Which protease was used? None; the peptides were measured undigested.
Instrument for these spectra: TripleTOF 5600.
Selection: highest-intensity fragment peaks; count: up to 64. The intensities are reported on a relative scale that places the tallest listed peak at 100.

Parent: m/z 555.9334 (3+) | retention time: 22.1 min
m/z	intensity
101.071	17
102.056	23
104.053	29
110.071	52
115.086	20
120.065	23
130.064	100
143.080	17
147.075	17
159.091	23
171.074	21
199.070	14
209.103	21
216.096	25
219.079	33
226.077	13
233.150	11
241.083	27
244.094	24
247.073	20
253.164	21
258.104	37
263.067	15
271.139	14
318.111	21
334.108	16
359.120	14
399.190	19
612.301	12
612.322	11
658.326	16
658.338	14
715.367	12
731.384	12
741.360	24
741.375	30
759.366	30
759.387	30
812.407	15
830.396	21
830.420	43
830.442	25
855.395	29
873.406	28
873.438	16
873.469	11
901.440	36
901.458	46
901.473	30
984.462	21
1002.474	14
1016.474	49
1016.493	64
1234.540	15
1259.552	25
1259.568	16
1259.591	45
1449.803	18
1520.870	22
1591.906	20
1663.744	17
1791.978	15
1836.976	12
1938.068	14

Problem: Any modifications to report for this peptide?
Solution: The answer is yes: oxidation on M10.

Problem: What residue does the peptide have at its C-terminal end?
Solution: T (threonine).

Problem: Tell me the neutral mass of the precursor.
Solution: 1664.778 Da, from (m/z − 1.00728) × 3.

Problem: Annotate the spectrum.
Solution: 120.07 is y1, 233.15 is y2, 658.33 is b5, 759.39 is b6, 830.42 is b7, 901.46 is b8, 1016.47 is b9, 1234.54 is b11, 102.06 is y1-H2O, 741.38 is b6-H2O, 812.41 is b7-H2O, 731.38 is a6, 873.47 is a8, 258.10 is internal-AAD, 271.14 is internal-AAQ, 334.11 is internal-ADM(ox), 101.07 is imm(Q), 104.05 is imm(M), 159.09 is imm(W)

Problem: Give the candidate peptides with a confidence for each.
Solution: DLRSWTAADM(ox)AAQIT
Reliability: firm, 99%

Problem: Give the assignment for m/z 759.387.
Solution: m/z 759.387 represents b6, namely the first 6 residues (DLRSWT), charge 1+.